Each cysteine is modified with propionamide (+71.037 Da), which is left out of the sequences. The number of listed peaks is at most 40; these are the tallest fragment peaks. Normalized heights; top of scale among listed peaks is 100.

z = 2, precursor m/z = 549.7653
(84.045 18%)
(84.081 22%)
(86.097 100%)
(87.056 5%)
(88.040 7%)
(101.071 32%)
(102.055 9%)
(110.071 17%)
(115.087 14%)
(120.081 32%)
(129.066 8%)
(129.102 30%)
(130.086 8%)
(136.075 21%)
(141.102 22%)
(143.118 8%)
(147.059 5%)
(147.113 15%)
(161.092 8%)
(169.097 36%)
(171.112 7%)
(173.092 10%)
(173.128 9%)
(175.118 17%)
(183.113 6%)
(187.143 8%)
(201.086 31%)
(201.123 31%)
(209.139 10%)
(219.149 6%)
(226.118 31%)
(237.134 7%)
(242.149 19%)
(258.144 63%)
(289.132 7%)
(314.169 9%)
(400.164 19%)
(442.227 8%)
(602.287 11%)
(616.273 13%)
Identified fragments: y2 = 161.092, y3 = 258.144, b2 = 201.086, b3 = 314.169, b4 = 442.227, b5 = 616.273, a2 = 173.092, int(QCP) = 400.164, imm. E-H2O = 84.045, imm. L/I = 86.097, imm. Q = 101.071, imm. E = 102.055
Peptide candidates:
- AELQCPQPAA	firm
Mods: only the fixed ones
Chemical formula: C46H75N13O16S
Theoretical neutral mass: 1097.5175 Da
Intensity explained: 43%
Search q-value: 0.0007
Taxon: Homo sapiens
Measured neutral mass: 1097.516 Da

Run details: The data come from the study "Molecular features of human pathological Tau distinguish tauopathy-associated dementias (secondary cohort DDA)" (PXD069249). Sample from Homo sapiens. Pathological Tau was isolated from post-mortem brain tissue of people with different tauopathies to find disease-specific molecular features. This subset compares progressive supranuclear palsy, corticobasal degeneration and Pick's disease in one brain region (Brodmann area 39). Cleavage enzyme: trypsin. Spectra from Q Exactive HF, fragmentation method HCD.